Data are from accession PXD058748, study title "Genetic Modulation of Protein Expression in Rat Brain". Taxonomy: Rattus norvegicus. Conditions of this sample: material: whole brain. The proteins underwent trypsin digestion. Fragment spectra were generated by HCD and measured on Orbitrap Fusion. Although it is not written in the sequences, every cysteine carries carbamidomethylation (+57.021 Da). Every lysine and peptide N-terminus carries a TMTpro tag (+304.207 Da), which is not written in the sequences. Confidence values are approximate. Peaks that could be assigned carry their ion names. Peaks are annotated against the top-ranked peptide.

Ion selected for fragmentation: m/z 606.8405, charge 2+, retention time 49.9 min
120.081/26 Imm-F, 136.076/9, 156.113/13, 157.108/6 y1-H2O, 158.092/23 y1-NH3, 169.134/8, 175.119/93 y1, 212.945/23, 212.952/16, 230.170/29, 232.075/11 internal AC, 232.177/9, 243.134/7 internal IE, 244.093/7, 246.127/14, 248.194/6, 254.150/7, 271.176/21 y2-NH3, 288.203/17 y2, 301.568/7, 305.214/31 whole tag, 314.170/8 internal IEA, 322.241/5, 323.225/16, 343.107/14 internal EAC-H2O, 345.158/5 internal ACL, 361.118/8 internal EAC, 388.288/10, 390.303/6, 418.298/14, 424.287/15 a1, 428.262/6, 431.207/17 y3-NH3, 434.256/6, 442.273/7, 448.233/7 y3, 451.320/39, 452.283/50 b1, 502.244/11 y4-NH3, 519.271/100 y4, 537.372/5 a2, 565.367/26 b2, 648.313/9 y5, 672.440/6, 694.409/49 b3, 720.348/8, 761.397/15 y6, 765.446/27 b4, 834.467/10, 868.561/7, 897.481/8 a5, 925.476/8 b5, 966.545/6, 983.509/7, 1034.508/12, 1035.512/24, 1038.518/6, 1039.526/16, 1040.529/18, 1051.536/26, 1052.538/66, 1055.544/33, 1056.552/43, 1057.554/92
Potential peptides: {"FIEACLR": 0.99}
Modifications: only the fixed ones; Theoretical neutral mass: 1211.6657 Da; Precursor error: +0.6 ppm; Backbone bonds with an ion: 6 of 6; Neutral mass: 1211.666 Da